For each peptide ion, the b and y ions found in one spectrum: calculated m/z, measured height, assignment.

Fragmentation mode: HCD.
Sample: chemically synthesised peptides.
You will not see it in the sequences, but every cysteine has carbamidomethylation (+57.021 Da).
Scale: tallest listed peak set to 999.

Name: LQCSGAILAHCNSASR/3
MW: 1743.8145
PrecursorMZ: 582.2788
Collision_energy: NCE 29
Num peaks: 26
175.119 23 y1
242.150 304 b2
262.151 12 y2
333.188 7 y3
402.181 36 b3
416.180 73 y7++
420.220 19 y4
451.698 66 y8++
489.213 60 b4
508.241 110 y9++
534.263 39 y5
564.783 101 y10++
600.301 52 y11++
617.271 5 b6
628.812 185 y12++
672.328 347 y13++
694.294 123 y6
730.355 14 b7
752.343 999 y14++
816.372 53 y15++
831.353 185 y7
902.390 193 y8
1015.474 170 y9
1128.558 43 y10
1256.616 17 y12
1343.648 4 y13

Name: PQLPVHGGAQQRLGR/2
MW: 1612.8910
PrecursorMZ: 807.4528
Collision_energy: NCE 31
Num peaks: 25
175.119 139 y1
226.119 621 b2
232.140 47 y2
339.203 351 b3
345.224 83 y3
436.255 39 b4
501.326 33 y4
535.324 64 b5
540.294 146 y10++
638.355 999 y12++
672.383 163 b6
691.886 33 b13++
694.897 436 y13++
729.404 387 b7
758.926 106 y14++
786.426 308 b8
885.501 29 y8
942.523 200 y9
1079.582 125 y10
1113.580 24 b11
1178.650 47 y11
1269.681 41 b12
1275.703 209 y12
1388.787 30 y13
1439.787 107 b14

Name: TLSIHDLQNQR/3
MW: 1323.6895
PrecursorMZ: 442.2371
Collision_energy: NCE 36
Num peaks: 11
175.119 377 y1
215.139 115 b2
303.178 82 y2
387.199 20 y6++
417.220 189 y3
455.728 617 y7++
545.279 292 y4
555.786 43 y9++
658.363 714 y5
773.390 999 y6
910.449 351 y7

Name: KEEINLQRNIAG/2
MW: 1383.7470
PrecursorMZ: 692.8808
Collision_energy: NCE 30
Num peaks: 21
147.076 69 y2
258.145 204 b2
387.187 222 b3
500.271 195 b4
506.283 90 b8++
530.305 241 y5
563.304 769 b9++
614.314 73 b5
619.846 727 b10++
655.365 653 b11++
658.363 380 y6
727.398 100 b6
771.447 414 y7
855.457 55 b7
885.490 999 y8
998.574 554 y9
1011.558 57 b8
1125.601 77 b9
1127.617 753 y10
1238.685 38 b10
1256.659 482 y11

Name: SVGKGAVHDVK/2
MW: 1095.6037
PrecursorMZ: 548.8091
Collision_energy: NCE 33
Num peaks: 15
147.113 877 y1
187.108 649 b2
246.181 595 y2
361.208 150 y3
426.222 644 b9++
427.248 118 y8++
455.759 573 y9++
475.756 126 b10++
498.267 360 y4
599.351 141 b7
725.394 999 y7
736.410 141 b8
851.437 400 b9
853.489 149 y8
950.505 171 b10

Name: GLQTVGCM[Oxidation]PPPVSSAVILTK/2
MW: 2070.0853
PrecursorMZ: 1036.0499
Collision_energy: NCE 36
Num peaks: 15
147.113 218 y1
171.113 351 b2
248.160 421 y2
299.171 320 b3
361.245 309 y3
400.219 338 b4
474.329 194 y4
556.340 232 y11++
573.397 120 y5
604.866 96 y12++
731.466 120 y7
818.498 151 y8
1014.619 120 y10
1111.672 373 y11
1208.725 999 y12

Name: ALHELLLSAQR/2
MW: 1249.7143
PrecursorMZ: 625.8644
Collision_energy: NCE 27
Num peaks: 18
175.119 37 y1
185.128 17 b2
303.178 13 y2
322.187 241 b3
374.215 53 y3
451.230 203 b4
461.247 195 y4
533.804 999 y9++
564.314 144 b5
574.331 215 y5
590.346 54 y10++
677.398 123 b6
687.415 264 y6
790.482 66 b7
800.499 347 y7
877.514 23 b8
929.541 414 y8
1066.600 72 y9

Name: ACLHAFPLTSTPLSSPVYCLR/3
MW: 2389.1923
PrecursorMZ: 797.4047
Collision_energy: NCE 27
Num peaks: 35
175.119 29 y1
232.075 16 b2
288.203 13 y2
399.192 121 b7++
404.213 155 y6++
447.729 31 y7++
448.234 58 y3
455.734 137 b8++
482.218 29 b4
506.258 207 b9++
549.774 20 b10++
553.255 113 b5
596.313 675 y10++
600.298 33 b11++
611.297 98 y4
646.837 60 y11++
648.824 26 b12++
700.324 400 b6
705.366 27 b13++
710.365 48 y5
740.877 13 y13++
792.398 15 b15++
797.419 131 y14++
807.418 720 y6
894.450 343 y7
910.460 223 b8
981.482 581 y8
1011.508 141 b9
1094.566 148 y9
1098.540 60 b10
1191.619 999 y10
1199.588 262 b11
1292.667 23 y11
1379.699 25 y12
1583.789 18 b15

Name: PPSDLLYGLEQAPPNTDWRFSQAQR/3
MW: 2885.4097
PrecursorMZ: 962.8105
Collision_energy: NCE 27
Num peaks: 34
175.119 136 y1
195.113 50 b2
282.145 47 b3
374.215 25 y3
397.172 394 b4
510.256 220 b5
539.781 999 y8++
589.305 33 y5
597.294 27 y9++
623.340 261 b6
647.818 36 y10++
704.839 46 y11++
736.374 34 y6
753.366 67 y12++
786.403 204 b7
801.892 781 y13++
837.411 224 y14++
843.425 79 b8
901.440 250 y15++
956.509 139 b9
965.961 283 y16++
1022.503 132 y17++
1051.014 582 y18++
1078.554 118 y8
1085.551 58 b10
1132.546 567 y19++
1189.088 241 y20++
1213.610 53 b11
1245.630 197 y21++
1284.647 150 b12
1294.629 41 y10
1346.659 124 y23++
1395.186 199 y24++
1808.870 57 b17

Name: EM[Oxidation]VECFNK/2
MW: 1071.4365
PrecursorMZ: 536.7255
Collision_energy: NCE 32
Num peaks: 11
147.113 223 y1
261.156 432 y2
277.085 237 b2
376.154 45 b3
398.687 35 y6++
408.224 314 y3
472.204 29 y7++
568.255 733 y4
697.297 837 y5
796.366 999 y6
943.401 13 y7

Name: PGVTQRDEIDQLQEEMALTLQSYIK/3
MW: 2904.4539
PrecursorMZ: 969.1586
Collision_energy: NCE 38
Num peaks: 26
147.113 308 y1
155.081 488 b2
254.150 276 b3
260.197 175 y2
423.260 248 y3
442.217 246 b8++
498.759 146 b9++
510.292 391 y4
556.273 646 b10++
620.302 680 b11++
638.351 237 y5
639.357 158 b6
676.844 226 b12++
740.873 176 b13++
751.435 251 y6
754.384 237 b7
852.483 422 y7
883.427 480 b8
965.567 272 y8
996.511 294 b9
1036.604 255 y9
1111.538 999 b10
1167.644 274 y10
1239.596 472 b11
1352.680 219 b12
1480.739 125 b13

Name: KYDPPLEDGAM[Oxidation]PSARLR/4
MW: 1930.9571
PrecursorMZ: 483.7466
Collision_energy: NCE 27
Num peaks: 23
175.119 49 y1
252.626 12 b4++
292.166 12 b2
301.153 215 b5++
325.512 30 y9+++
350.217 218 y6++
357.695 14 b6++
363.854 36 y10+++
407.193 211 b3
422.216 25 b7++
423.734 122 y7++
459.253 94 y8++
476.914 15 y13+++
487.764 618 y9++
504.245 903 b4
509.265 86 y14+++
545.277 963 y10++
601.298 405 b5
609.798 999 y11++
666.340 153 y12++
699.426 26 y6
714.382 361 b6
843.425 32 b7

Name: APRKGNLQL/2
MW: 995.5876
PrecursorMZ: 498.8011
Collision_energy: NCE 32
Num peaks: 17
132.102 160 y1
169.097 52 b2
260.160 311 y2
312.682 105 b6++
325.198 325 b3
369.224 722 b7++
373.245 32 y3
433.254 932 b8++
453.293 112 b4
463.283 178 y8++
510.315 102 b5
624.358 713 b6
672.404 56 y6
737.442 999 b7
828.505 73 y7
865.500 201 b8
925.558 62 y8